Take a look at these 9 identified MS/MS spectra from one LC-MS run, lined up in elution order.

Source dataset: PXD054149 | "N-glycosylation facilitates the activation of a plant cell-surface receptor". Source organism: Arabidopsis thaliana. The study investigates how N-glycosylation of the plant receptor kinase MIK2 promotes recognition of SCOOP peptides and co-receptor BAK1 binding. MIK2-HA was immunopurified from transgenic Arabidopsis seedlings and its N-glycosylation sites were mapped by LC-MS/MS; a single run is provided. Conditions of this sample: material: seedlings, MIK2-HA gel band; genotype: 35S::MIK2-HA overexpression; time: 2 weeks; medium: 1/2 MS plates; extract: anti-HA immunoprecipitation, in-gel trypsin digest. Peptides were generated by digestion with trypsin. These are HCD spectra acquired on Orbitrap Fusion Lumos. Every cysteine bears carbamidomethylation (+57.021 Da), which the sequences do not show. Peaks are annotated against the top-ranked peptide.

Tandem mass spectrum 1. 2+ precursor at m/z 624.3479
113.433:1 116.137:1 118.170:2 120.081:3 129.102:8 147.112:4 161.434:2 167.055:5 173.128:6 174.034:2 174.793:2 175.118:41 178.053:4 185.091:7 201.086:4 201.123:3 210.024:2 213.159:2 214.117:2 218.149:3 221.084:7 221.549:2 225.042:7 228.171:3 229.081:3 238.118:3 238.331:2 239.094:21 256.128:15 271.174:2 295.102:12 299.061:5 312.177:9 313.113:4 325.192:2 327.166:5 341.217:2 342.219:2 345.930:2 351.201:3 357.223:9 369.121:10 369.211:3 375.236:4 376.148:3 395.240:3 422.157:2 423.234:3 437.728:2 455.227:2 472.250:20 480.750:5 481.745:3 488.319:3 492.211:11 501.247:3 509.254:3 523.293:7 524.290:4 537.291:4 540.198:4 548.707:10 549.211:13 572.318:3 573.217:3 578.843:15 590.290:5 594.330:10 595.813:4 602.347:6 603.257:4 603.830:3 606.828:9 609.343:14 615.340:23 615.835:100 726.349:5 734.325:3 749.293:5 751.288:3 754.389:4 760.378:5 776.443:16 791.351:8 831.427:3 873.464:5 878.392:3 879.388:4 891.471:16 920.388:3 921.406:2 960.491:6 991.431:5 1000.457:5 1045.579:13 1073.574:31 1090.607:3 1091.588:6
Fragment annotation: y1 +R = 175.118 | y4 +SLI = 488.319 | y6 +CK = 776.443 | y7 +D = 891.471 | y8^2+ +R = 524.290 | b2 +SL = 201.123 | b3 +R = 357.223 | b4 +D = 472.250 | b6 +CK = 760.378 | b8 +SL = 960.491 | b8^2+ = 480.750 | b9 +I = 1073.574 | b9^2+ = 537.291 | y2-NH3 = 271.174 | y7-H2O = 873.464 | y7-NH3^2+ = 437.728 | y9-NH3^2+ = 572.318 | b4-NH3 = 455.227 | a2 = 173.128 | a9 = 1045.579 | precursor-H2O^2+ = 615.340 | precursor-NH3^2+ = 615.835
Best match: SLRDCKSLIR
Assignment confidence: 95%
Competing matches: nothing close
Mods: only the fixed ones; Chemical formula: C51H94N18O16S; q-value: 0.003

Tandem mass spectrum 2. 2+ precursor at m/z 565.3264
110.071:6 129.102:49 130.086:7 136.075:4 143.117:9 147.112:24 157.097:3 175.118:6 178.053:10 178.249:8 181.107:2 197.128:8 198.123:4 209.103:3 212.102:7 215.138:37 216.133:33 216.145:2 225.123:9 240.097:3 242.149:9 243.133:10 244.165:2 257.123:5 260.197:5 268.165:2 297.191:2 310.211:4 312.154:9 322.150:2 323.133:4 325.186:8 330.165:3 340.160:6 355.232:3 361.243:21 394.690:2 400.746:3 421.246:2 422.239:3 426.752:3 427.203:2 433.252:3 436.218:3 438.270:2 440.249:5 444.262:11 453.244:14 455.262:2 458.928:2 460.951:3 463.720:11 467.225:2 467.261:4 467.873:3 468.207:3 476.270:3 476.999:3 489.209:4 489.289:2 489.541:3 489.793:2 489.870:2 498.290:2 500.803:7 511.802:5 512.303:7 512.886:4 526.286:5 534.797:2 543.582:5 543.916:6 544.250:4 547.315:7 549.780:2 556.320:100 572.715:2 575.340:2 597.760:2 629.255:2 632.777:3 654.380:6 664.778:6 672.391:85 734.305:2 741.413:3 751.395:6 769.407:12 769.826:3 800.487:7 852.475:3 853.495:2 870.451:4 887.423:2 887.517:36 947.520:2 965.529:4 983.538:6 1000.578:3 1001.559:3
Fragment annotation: y1 +K = 147.112 | y2 +L = 260.197 | y3 +T = 361.243 | y4 +D = 476.270 | y5 +V = 575.340 | y6 +P = 672.391 | y7 +K = 800.487 | y7^2+ = 400.746 | y8 +S = 887.517 | y8^2+ = 444.262 | y9^2+ +L = 500.803 | b2 +EL = 243.133 | b3 +S = 330.165 | b6 +KPV = 654.380 | b7 +D = 769.407 | b8 +T = 870.451 | b9 +L = 983.538 | y1-H2O = 129.102 | y1-NH3 = 130.086 | b2-H2O = 225.123 | b3-H2O = 312.154 | b4-H2O = 440.249 | b7-H2O = 751.395 | b9-H2O = 965.529 | a2 = 215.138 | a7 = 741.413 | precursor-H2O^2+ = 556.320 | internal PV = 197.128 | internal SK-H2O = 198.123 | internal SK = 216.133 | internal PVDTL = 526.286
Best match: ELSKPVDTLK
Assignment confidence: 99%
Competing matches: nothing close
Mods: none; Chemical formula: C50H88N12O17; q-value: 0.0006

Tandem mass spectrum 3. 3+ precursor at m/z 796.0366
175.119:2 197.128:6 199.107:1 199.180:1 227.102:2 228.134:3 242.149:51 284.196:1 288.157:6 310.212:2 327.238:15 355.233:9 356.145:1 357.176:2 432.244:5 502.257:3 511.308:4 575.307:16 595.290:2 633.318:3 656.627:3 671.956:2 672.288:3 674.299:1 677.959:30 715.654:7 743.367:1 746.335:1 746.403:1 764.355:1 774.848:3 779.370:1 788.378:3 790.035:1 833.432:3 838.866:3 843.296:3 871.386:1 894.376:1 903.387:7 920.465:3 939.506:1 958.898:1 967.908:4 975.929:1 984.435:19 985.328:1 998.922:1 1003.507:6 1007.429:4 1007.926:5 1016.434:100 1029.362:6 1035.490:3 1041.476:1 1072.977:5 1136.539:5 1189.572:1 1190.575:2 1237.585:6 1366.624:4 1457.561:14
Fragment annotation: y1 +R = 175.119 | y4 +PM[Oxidation]R = 575.307 | y4^2+ = 288.157 | y8 = 1003.507 | y8^2+ = 502.257 | y10 +AD = 1189.572 | y10^2+ = 595.290 | y14^2+ = 838.866 | y15^2+ +E = 903.387 | y16^2+ +E = 967.908 | y17^2+ +P = 1016.434 | y18^2+ +L = 1072.977 | y18^3+ = 715.654 | b3 +AGL = 242.149 | b4 +L = 355.233 | y4-CH4SO = 511.308 | y8-CH4SO = 939.506 | y15-CH4SO^2+ = 871.386 | y15-H2O^2+ = 894.376 | y16-H2O^2+ = 958.898 | y17-CH4SO^2+ = 984.435 | y17-H2O^2+ = 1007.429 | y17-NH3^2+ = 1007.926 | a4 = 327.238 | precursor-H2O^3+ = 790.035 | internal PE-CO = 199.107 | internal PE = 227.102 | internal GLL = 284.196 | internal PEE = 356.145 | y10 isotope = 1190.575
Best match: AGLLPEEENEDADQGKDPM[Oxidation]RR
Assignment confidence: 90%
Competing matches: nothing close
Mods: oxidation on M19; Chemical formula: C96H156N30O39S; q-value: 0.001

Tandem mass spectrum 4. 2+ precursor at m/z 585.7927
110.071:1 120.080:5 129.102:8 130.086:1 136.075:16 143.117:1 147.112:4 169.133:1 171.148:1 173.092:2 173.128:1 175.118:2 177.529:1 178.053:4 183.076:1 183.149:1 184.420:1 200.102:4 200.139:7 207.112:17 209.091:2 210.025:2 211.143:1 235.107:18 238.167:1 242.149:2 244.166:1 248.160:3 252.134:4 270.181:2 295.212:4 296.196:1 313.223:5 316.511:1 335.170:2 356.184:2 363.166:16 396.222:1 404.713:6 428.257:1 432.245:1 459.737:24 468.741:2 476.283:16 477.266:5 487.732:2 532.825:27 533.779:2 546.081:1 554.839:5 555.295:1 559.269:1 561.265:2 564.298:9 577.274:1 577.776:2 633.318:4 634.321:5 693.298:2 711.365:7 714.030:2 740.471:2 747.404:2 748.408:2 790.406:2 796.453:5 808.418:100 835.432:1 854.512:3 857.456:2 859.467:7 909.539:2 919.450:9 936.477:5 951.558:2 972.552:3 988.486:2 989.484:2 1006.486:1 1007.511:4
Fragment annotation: y1 +K = 147.112 | y2 +T = 248.160 | y4 +TQ = 477.266 | y5 +S = 564.298 | y6 +F = 711.365 | y6^2+ = 356.184 | y7 +P = 808.418 | y7^2+ = 404.713 | y8 +Q = 936.477 | y8^2+ = 468.741 | y9 +A = 1007.511 | b2 +YA = 235.107 | b3 +Q = 363.166 | y1-H2O = 129.102 | y1-NH3 = 130.086 | y7-H2O = 790.406 | y8-NH3 = 919.450 | y8-H2O^2+ = 459.737 | a2 = 207.112 | a3 = 335.170 | precursor-NH3^2+ = 577.274 | internal AQ = 200.102 | internal PFSTQ = 561.265 | imm(F) = 120.080 | imm(Y) = 136.075 | precursor-NH3^2+ isotope = 577.776
Best match: YAQPFSTQTK
Assignment confidence: 99%
Competing matches: nothing close
Mods: none; Chemical formula: C53H79N13O17; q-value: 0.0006

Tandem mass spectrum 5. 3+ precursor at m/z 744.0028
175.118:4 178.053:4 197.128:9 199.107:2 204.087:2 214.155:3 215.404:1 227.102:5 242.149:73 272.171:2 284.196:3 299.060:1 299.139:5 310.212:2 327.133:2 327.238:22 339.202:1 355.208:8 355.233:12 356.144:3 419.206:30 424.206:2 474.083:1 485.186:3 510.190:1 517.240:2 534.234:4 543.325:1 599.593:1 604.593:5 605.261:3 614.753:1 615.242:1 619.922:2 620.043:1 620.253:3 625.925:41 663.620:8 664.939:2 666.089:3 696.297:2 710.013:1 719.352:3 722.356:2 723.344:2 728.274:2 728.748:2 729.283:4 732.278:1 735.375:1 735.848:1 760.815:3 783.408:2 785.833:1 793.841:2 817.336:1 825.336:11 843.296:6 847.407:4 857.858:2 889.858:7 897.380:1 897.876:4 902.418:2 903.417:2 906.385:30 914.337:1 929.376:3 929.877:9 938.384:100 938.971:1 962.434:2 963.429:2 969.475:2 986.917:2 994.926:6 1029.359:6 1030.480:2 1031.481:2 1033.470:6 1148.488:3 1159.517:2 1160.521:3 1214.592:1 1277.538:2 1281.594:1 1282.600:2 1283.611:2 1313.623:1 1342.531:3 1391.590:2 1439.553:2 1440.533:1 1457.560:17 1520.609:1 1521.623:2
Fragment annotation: y1 +R = 175.118 | y3 +PM[Oxidation] = 419.206 | y4 +D = 534.234 | y6 +GK = 719.352 | y7 +Q = 847.407 | y7^2+ = 424.206 | y8 +D = 962.434 | y9 +A = 1033.470 | y9^2+ = 517.240 | y10 +D = 1148.488 | y11 +E = 1277.538 | y12 +N = 1391.590 | y12^2+ = 696.297 | y13^2+ +E = 760.815 | y14^2+ +E = 825.336 | y15^2+ +E = 889.858 | y16^2+ +P = 938.384 | y17^2+ +L = 994.926 | y17^3+ = 663.620 | b3 +AGL = 242.149 | b4 +L = 355.233 | y3-CH4SO = 355.208 | y7-CH4SO = 783.408 | y9-CH4SO = 969.475 | y15-CH4SO^2+ = 857.858 | y16-CH4SO^2+ = 906.385 | y16-H2O^2+ = 929.376 | y16-NH3^2+ = 929.877 | a3 = 214.155 | a4 = 327.238 | internal PE-CO = 199.107 | internal PE = 227.102 | internal GLL = 284.196 | internal PEE = 356.144 | internal PEEE = 485.186 | internal PEEENE = 728.274 | y8 isotope = 963.429
Best match: AGLLPEEENEDADQGKDPM[Oxidation]R
Assignment confidence: 99%
Competing matches: nothing close
Mods: oxidation on M19; Chemical formula: C90H144N26O38S; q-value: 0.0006

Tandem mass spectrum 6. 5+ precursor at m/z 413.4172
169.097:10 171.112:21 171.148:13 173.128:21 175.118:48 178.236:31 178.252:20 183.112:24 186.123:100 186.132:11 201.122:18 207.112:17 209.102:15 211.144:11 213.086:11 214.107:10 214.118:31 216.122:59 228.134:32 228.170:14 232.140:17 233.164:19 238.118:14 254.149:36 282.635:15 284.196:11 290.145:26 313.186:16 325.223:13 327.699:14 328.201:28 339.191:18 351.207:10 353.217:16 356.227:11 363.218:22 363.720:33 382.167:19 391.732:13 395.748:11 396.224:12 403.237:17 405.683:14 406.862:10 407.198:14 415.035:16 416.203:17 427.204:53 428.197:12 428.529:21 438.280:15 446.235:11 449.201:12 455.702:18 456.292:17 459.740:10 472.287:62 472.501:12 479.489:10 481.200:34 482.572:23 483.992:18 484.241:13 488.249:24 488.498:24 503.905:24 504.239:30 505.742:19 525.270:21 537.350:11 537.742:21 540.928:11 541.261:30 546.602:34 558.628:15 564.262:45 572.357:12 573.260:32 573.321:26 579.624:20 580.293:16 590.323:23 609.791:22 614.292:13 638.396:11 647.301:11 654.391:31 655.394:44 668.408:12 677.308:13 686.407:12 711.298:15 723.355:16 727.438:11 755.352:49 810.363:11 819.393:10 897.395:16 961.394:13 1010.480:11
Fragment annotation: y1 +R = 175.118 | y2 +D = 290.145 | y3 +H = 427.204 | y3^2+ = 214.107 | y4 +H = 564.262 | y4^2+ = 282.635 | y5 +M[Oxidation] = 711.298 | y7 +SY = 961.394 | y7^2+ = 481.200 | y8^2+ +L = 537.742 | y9^2+ +A = 573.260 | y10^3+ +H = 428.197 | y11^2+ +A = 677.308 | y13^2+ +GV = 755.352 | y13^3+ = 503.905 | y14^2+ +K = 819.393 | y14^3+ = 546.602 | y15^3+ +V = 579.624 | b2 +IN = 228.134 | y5-CH4SO = 647.301 | y6-CH4SO = 810.363 | y7-CH4SO = 897.395 | y7-CH4SO^2+ = 449.201 | y8-CH4SO = 1010.480 | y8-CH4SO^2+ = 505.742 | y9-CH4SO^2+ = 541.261 | y13-CH4SO^2+ = 723.355 | internal NVV = 313.186 | internal KGVA = 356.227 | y13^3+ isotope = 504.239
Best match: INVVKGVAHALSYM[Oxidation]HHDR
Assignment confidence: 99%
Competing matches: nothing close
Mods: oxidation on M14; Chemical formula: C90H143N29O25S; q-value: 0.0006

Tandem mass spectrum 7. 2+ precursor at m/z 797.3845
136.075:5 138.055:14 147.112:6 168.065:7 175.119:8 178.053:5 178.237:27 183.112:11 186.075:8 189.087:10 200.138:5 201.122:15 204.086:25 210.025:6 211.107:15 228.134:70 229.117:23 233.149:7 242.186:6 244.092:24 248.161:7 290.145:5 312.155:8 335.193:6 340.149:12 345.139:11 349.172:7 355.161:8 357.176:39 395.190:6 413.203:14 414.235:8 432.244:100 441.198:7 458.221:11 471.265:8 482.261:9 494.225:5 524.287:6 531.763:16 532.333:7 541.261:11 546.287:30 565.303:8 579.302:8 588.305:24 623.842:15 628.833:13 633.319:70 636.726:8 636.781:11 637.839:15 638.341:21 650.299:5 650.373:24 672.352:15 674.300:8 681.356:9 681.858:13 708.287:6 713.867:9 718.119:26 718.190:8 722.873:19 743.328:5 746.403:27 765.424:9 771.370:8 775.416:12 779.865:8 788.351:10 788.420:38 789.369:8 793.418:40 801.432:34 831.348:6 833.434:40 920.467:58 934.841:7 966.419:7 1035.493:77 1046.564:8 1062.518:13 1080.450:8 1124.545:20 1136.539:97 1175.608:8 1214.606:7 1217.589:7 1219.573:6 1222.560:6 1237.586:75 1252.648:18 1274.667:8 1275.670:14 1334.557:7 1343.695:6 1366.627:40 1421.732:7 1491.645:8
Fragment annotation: y1 +K = 147.112 | y2 +T = 248.161 | y3 +S = 335.193 | y4 +P = 432.244 | y5 +N = 546.287 | y6 +S = 633.319 | y7 +I = 746.403 | y8 +S = 833.434 | y9 +S = 920.467 | y10 +D = 1035.493 | y11 +T = 1136.539 | y12 +T = 1237.586 | y13 +E = 1366.627 | b2 +LN = 228.134 | b3 +E = 357.176 | b4 +T = 458.221 | b6 +TD = 674.300 | y4-H2O = 414.235 | y12-H2O = 1219.573 | b2-NH3 = 211.107 | b3-NH3 = 340.149 | b4-NH3 = 441.198 | b5-H2O = 541.261 | a2 = 200.138 | internal SI-H2O = 183.112 | internal ST = 189.087 | internal SI = 201.122 | internal NE = 244.092 | internal NET = 345.139
Best match: LNETTDSSISNPSTK
Assignment confidence: 99%
Competing matches: nothing close
Mods: none; Chemical formula: C64H108N18O29; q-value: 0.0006

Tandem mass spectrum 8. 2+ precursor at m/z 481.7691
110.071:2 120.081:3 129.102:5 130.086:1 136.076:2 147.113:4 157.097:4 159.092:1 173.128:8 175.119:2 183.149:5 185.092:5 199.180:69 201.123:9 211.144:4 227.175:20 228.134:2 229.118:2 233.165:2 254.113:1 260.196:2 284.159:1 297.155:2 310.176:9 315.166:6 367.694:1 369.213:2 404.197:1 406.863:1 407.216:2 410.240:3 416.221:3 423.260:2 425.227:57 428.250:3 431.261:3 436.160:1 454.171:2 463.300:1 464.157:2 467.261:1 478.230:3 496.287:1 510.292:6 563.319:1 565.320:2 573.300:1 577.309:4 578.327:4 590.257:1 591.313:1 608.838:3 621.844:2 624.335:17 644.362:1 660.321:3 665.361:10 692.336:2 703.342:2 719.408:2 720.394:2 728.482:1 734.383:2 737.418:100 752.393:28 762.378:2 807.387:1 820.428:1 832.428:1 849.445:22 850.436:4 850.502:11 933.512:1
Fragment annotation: y1 +K = 147.113 | y2 +L = 260.196 | y4 +GN = 431.261 | y5 +F = 578.327 | y6 +S = 665.361 | y7 +S = 752.393 | y8 +P = 849.445 | y8^2+ = 425.227 | b2 +IP = 211.144 | b7 = 703.342 | y1-H2O = 129.102 | y1-NH3 = 130.086 | y7-H2O = 734.383 | y7-H2O^2+ = 367.694 | y8-H2O^2+ = 416.221 | a2 = 183.149 | internal PSSFGN = 590.257 | imm(F) = 120.081
Best match: IPSSFGNLK
Assignment confidence: 99%
Competing matches: nothing close
Mods: none; Chemical formula: C44H71N11O13; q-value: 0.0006

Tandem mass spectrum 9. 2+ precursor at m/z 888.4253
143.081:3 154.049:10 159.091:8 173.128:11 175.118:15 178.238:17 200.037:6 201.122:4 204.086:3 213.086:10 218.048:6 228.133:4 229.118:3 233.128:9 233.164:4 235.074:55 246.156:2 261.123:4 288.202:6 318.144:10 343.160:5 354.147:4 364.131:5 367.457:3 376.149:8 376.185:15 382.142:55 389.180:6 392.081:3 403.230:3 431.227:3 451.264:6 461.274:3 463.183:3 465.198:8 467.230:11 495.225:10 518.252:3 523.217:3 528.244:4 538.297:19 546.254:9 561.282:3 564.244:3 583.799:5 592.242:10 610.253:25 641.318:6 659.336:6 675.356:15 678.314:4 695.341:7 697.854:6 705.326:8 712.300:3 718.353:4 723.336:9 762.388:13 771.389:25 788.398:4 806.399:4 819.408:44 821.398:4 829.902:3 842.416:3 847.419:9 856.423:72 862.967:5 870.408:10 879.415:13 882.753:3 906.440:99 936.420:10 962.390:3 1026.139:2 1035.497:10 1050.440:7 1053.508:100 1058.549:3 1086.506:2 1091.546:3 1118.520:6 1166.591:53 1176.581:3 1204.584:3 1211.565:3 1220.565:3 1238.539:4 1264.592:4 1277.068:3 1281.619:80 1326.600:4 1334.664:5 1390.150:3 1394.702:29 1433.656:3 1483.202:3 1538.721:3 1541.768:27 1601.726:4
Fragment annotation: y1 +R = 175.118 | y2 +L = 288.202 | y3 +Y = 451.264 | y4 +S = 538.297 | y5 +H = 675.356 | y6 +S = 762.388 | y7 +G = 819.408 | y8 +S = 906.440 | y9 +F = 1053.508 | y10 +L = 1166.591 | y10^2+ = 583.799 | y11 +D = 1281.619 | y11^2+ = 641.318 | y12 +L = 1394.702 | y12^2+ = 697.854 | y13 +F = 1541.768 | y13^2+ = 771.389 | b2 +SM[Oxidation] = 235.074 | b3 +F = 382.142 | b4 +L = 495.225 | b5 +D = 610.253 | b6 +L = 723.336 | b7 +F = 870.408 | b11 = 1238.539 | b14 +SYL = 1601.726 | y9-H2O = 1035.497 | y9-H2O^2+ = 518.252 | y11-NH3 = 1264.592 | b3-CH4SO = 318.144 | b3-H2O = 364.131 | b4-CH4SO = 431.227 | b5-CH4SO = 546.254 | b5-H2O = 592.242 | b6-CH4SO = 659.336 | b6-H2O = 705.326 | a3 = 354.147 | a4 = 467.230 | a6 = 695.341 | precursor-CH4SO^2+ = 856.423 | precursor-H2O^2+ = 879.415 | internal LD-CO = 201.122 | internal LD = 229.118 | internal FLD = 376.185 | internal M[Oxidation]FLD = 523.217
Best match: SM[Oxidation]FLDLFSGSHSYLR
Assignment confidence: 99%
Competing matches: nothing close
Mods: oxidation on M2; Chemical formula: C80H118N20O24S; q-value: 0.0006